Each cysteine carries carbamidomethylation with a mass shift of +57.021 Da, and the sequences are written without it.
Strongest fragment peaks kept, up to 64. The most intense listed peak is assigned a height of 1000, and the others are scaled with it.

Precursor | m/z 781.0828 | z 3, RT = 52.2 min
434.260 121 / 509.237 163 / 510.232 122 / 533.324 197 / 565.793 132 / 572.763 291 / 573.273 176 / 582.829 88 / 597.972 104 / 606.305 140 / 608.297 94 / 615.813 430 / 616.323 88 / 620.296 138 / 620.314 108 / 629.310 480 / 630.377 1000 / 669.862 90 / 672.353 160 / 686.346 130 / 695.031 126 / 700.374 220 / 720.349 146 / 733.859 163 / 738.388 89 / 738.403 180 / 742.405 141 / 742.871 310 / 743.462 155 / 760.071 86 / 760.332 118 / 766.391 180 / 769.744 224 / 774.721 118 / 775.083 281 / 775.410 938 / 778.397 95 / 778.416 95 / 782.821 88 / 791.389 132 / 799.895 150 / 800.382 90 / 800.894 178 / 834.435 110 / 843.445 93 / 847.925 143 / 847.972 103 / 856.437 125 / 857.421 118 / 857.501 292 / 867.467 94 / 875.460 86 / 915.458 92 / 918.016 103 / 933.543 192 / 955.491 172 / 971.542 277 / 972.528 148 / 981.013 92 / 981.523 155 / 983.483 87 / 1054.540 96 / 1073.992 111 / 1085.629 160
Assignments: 434.260 [y4+], 533.324 [y5+ +V], 630.377 [y6+ +P], 743.462 [y7+ +I], 857.501 [y8+ +N], 971.542 [y9+ +N], 867.467 [y16++], 981.523 [y18++ +EV], 700.374 [y19+++ +H], 509.237 [b4+], 608.297 [b5+ +V], 778.416 [b7+ +GL], 915.458 [b8+ +H], 572.763 [b10++ +DN], 629.310 [b11++ +L], 742.871 [b13++ +LN], 799.895 [b14++ +N], 856.437 [b15++ +I], 1054.540 [b19++], 972.528 [y18-H2O++], 620.314 [b11-H2O++], 733.859 [b13-H2O++], 791.389 [b14-NH3++], 847.925 [b15-NH3++], 775.083 [prec-H2O+++], 775.410 [prec-NH3+++]
Suggested sequence: ELHEVGLHDNLLNNIPVSISK 0.99
Modifications: none; Theoretical neutral mass: 2340.2438 Da; Share of listed intensity explained: 55%; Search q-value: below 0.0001; Measured neutral mass: 2340.227 Da; Order not fixed by the main ion series: E1-L2, G6-L7, D9-N10, S18-I19, S20-K21

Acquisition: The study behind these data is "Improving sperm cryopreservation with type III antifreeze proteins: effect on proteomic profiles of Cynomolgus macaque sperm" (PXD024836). The digesting enzyme was trypsin. Source instrument: timsTOF Pro.